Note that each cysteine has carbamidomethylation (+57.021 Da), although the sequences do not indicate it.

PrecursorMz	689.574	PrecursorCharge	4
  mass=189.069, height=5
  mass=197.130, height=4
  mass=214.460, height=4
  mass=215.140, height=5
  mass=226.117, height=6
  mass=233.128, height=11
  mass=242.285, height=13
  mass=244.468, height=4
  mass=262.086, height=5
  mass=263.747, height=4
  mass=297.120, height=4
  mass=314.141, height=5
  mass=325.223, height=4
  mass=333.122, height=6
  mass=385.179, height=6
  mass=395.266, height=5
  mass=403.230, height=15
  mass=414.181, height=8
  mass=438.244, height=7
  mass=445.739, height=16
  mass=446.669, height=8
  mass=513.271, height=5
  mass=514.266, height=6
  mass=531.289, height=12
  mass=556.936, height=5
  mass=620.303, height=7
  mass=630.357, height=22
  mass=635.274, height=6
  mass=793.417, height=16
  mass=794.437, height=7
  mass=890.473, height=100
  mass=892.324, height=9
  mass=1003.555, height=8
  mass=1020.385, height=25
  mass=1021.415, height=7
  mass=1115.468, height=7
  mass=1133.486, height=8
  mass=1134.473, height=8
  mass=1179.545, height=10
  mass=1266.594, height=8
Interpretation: DKEECTEQLVGMATCLPYVQGQAK [90%]
Chemical formula: C115H187N31O41S3
Calculated monoisotopic mass: 2754.2663 Da
Explained intensity: 66%
Stretches of unproven order: D1-E7, V10-C15, G21-K24
Peak identities:
  mass=189.069, height=5 (int(GM))
  mass=197.130, height=4 (n/a)
  mass=214.460, height=4 (n/a)
  mass=215.140, height=5 (n/a)
  mass=226.117, height=6 (b2-H2O)
  mass=233.128, height=11 (n/a)
  mass=242.285, height=13 (n/a)
  mass=244.468, height=4 (n/a)
  mass=262.086, height=5 (int(CT))
  mass=263.747, height=4 (n/a)
  mass=297.120, height=4 (n/a)
  mass=314.141, height=5 (n/a)
  mass=325.223, height=4 (n/a)
  mass=333.122, height=6 (int(ATC))
  mass=385.179, height=6 (int(QGQA))
  mass=395.266, height=5 (n/a)
  mass=403.230, height=15 (y4)
  mass=414.181, height=8 (n/a)
  mass=438.244, height=7 (n/a)
  mass=445.739, height=16 (y8^2)
  mass=446.669, height=8 (b7^2)
  mass=513.271, height=5 (n/a)
  mass=514.266, height=6 (y5-NH3)
  mass=531.289, height=12 (y5)
  mass=556.936, height=5 (n/a)
  mass=620.303, height=7 (n/a)
  mass=630.357, height=22 (y6)
  mass=635.274, height=6 (n/a)
  mass=793.417, height=16 (y7)
  mass=794.437, height=7 (n/a)
  mass=890.473, height=100 (y8)
  mass=892.324, height=9 (b7)
  mass=1003.555, height=8 (y9)
  mass=1020.385, height=25 (b8)
  mass=1021.415, height=7 (n/a)
  mass=1115.468, height=7 (b9-H2O)
  mass=1133.486, height=8 (b9)
  mass=1134.473, height=8 (n/a)
  mass=1179.545, height=10 (n/a)
  mass=1266.594, height=8 (n/a)

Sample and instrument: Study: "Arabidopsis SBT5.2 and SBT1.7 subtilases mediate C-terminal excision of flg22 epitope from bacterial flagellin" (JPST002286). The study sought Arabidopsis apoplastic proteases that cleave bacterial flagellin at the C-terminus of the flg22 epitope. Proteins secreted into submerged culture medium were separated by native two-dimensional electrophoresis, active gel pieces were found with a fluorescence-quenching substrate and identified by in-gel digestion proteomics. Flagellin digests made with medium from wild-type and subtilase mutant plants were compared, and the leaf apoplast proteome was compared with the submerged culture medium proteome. Recorded for this sample: organism: Arabidopsis thaliana; strain: Columbia; material: native 2D gel piece of submerged culture medium; genotype: wild type; medium: B5 liquid medium with 1% sucrose; extract: in-gel Lys-C/trypsin digest. Enzyme used for proteolysis: trypsin. The fragmentation method was HCD, and the measurements were made on Q Exactive.